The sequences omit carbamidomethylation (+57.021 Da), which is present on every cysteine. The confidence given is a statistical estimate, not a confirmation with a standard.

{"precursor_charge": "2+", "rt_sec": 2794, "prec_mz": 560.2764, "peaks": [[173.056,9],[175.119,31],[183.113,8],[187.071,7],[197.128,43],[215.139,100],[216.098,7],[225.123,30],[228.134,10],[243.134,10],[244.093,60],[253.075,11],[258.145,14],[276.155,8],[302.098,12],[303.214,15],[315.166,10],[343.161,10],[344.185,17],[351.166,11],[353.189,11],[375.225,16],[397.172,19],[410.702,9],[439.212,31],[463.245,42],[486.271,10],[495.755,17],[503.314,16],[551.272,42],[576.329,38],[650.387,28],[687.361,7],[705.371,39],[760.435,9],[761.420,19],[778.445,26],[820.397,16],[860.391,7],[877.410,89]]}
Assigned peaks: y(1) at 175.12 | y(2) at 303.21 | y(3) at 463.25 | y(4) at 576.33 | y(5) at 705.37 | y(5) 2+ at 353.19 | y(6) at 820.40 | y(6) 2+ at 410.70 | y(7) at 877.41 | y(7) 2+ at 439.21 | y(8) 2+ at 495.76 | b(2) at 243.13 | y(5)-H2O at 687.36 | y(5)-H2O 2+ at 344.19 | y(7)-NH3 at 860.39 | b(2)-H2O at 225.12 | b(4)-H2O at 397.17 | a(2) at 215.14 | parent-H2O 2+ at 551.27 | int. GD at 173.06 | int. GDE at 302.10
Proposed peptide: ELGDELCKR
Probability: 99%
Formula: C45H78N14O17S
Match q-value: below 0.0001
Source protein: His/Glu/Gln/Arg/opine family ABC transporter, periplasmic His/Glu/Gln/Arg/opine family-binding protein (SPO1306, Q5LTV6)
Protein's organism: Ruegeria pomeroyi
Looks chimeric with: GGEVQFKVEK (2+, m/z 560.80): b(3) at 244.09 | y(2) at 276.16 | b(4) at 343.16 | y(3) at 375.23 | y(5) at 650.39 | y(6) at 778.45

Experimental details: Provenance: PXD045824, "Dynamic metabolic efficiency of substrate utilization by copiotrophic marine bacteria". The study's record names Alteromonas macleodii and Ruegeria pomeroyi DSS-3. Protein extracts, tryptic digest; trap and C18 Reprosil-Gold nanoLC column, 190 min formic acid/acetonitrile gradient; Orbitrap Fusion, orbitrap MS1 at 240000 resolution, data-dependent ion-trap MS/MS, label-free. The enzyme used for digestion was trypsin. MS instrument: Orbitrap Fusion.